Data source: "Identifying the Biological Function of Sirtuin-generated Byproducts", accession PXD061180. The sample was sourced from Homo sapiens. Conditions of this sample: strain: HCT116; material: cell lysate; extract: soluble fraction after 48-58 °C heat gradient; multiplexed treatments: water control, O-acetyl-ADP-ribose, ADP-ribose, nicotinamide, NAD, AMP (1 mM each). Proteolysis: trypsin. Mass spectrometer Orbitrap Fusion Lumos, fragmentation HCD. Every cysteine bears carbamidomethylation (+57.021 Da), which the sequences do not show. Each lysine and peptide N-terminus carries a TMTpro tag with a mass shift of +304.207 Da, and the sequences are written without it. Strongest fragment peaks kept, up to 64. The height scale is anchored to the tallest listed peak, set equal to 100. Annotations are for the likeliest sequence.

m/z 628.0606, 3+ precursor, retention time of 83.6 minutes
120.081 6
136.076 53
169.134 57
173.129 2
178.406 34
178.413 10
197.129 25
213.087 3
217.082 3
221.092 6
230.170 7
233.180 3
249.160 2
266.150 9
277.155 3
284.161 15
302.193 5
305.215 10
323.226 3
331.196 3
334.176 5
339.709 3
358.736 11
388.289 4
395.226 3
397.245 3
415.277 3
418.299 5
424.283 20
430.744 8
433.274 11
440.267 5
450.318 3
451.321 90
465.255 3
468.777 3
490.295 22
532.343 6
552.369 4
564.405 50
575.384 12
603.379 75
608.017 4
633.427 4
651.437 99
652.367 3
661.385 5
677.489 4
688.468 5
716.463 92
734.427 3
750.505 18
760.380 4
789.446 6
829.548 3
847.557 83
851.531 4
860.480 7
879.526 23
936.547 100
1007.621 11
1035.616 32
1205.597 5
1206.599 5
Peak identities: 451.321 [y1], 564.405 [y2], 651.437 [y3], 750.505 [y4], 847.557 [y5], 424.283 [y5++], 433.274 [b1], 490.295 [b2], 603.379 [b3], 716.463 [b4], 879.526 [b5], 936.547 [b6], 1035.616 [b7], 633.427 [y3-H2O], 829.548 [y5-H2O], 415.277 [y5-H2O++], 575.384 [a3], 688.468 [a4], 851.531 [a5], 1007.621 [a7], 169.134 [internal VP-CO], 197.129 [internal VP], 221.092 [internal YG], 249.160 [internal LY-CO], 266.150 [internal PVS-H2O], 277.155 [internal LY], 284.161 [internal PVS], 334.176 [internal LYG], 397.245 [internal PVSL], 136.076 [imm Y], 305.215 [cleaved tag]
Candidate peptides: {"QGLLYGVPVSLK": "99%"}
Chemical formula: C76[13C]14H150N16[15N]4O22
Calculated mass: 1881.1585 Da
Precursor mass error: +0.8 ppm
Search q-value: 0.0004
From protein: Fatty-acid amide hydrolase 1 (FAAH, O00519)
Species: Homo sapiens
Precursor neutral mass: 1881.160 Da